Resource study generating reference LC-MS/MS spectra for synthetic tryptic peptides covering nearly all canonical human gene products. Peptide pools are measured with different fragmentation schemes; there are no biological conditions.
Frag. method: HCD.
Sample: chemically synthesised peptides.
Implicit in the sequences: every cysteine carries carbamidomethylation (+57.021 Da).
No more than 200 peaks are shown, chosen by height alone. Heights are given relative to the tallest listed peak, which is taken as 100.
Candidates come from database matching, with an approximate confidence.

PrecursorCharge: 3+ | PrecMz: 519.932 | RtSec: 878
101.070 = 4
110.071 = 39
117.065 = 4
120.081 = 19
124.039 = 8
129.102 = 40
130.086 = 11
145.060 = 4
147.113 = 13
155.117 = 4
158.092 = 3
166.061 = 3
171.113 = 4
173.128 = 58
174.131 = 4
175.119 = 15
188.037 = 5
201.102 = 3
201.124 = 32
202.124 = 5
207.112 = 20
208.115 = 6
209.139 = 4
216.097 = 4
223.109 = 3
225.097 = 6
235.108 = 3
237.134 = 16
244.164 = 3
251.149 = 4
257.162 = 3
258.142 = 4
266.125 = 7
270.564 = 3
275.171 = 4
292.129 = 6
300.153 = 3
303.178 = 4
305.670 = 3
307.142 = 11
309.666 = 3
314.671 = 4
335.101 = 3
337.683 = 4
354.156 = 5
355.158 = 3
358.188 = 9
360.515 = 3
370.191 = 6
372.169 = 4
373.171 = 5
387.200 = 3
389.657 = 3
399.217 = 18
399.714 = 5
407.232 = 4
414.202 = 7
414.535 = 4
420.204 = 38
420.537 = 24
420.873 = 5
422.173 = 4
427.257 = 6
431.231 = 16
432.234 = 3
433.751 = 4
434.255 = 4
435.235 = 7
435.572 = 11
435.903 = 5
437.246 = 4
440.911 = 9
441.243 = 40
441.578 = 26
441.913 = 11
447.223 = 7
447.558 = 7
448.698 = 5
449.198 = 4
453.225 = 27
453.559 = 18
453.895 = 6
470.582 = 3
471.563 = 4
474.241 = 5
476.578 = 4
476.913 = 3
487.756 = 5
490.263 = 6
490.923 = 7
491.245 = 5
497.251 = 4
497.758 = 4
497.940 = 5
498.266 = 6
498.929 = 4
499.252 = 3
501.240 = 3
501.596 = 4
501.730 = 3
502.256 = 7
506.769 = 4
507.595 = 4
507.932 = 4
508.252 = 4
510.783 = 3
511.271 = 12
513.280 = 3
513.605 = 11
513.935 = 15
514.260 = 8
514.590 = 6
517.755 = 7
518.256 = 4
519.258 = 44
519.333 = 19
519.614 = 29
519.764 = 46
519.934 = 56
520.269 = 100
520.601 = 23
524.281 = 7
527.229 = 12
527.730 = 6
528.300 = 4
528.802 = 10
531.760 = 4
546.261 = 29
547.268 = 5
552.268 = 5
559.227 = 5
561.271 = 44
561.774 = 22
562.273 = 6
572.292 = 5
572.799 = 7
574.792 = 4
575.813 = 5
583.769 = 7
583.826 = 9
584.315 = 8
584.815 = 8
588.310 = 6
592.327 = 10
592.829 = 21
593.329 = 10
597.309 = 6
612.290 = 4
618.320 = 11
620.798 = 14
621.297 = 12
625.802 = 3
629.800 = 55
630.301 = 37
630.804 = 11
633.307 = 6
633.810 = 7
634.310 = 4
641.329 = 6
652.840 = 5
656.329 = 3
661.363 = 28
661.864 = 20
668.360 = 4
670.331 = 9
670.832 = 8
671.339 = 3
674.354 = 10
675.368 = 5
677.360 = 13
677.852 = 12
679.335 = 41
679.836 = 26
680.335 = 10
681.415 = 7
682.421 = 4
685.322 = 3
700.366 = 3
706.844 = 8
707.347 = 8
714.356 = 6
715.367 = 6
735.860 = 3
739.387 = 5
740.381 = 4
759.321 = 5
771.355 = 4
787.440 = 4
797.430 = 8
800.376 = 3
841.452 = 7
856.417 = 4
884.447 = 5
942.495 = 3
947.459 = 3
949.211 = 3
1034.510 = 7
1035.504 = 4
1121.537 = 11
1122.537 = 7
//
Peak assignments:
y1 +R 175.119
y2 +Q 303.178
y3 +Q 431.231
y4 +D 546.261
y5 +K 674.354
y5²⁺ 337.683
y6 +L 787.440
y7 +C 947.459
y7²⁺ 474.241
y8 +S 1034.510
y8²⁺ 517.755
y9 +S 1121.537
y9²⁺ 561.271
y10²⁺ +H 629.800
y10³⁺ 420.204
y11²⁺ +V 679.335
y11³⁺ 453.225
y12³⁺ +I 490.923
b2 +SI 201.124
b4 +VH 437.246
b5 +S 524.281
b7 +SC 771.355
b9²⁺ +LK 506.769
y1-NH3 158.092
y9-H2O²⁺ 552.268
y10-H2O²⁺ 620.798
y11-H2O²⁺ 670.331
b9-H2O²⁺ 497.758
a2 173.128
precursor-H2O³⁺ 513.935
precursor-NH3³⁺ 514.260
precursor³⁺ 519.934
internal SSC 335.101
Q immonium 101.070
H immonium 110.071
a2 iso1 174.131
b2 iso1 202.124
y10³⁺ iso1 420.537
y10³⁺ iso2 420.873
y3 iso1 432.234
y11³⁺ iso1 453.559
y11³⁺ iso2 453.895
precursor-NH3³⁺ iso1 514.590
y8²⁺ iso1 518.256
precursor³⁺ iso1 520.269
precursor³⁺ iso2 520.601
y4 iso1 547.268
y9²⁺ iso1 561.774
y9²⁺ iso2 562.273
y10-H2O²⁺ iso1 621.297
y10²⁺ iso1 630.301
y10²⁺ iso2 630.804
y11-H2O²⁺ iso1 670.832
y11-H2O²⁺ iso2 671.339
y11²⁺ iso1 679.836
y11²⁺ iso2 680.335
y9 iso1 1122.537
Likeliest peptide: SIVHSSCLKDQQR, 99%
Modifications: only the fixed ones; Formula: C63H108N22O22S; Intensity explained: 46%; Cleavages seen: 12 of 12; Observed mass: 1556.774 Da; Order not shown by the fragments: none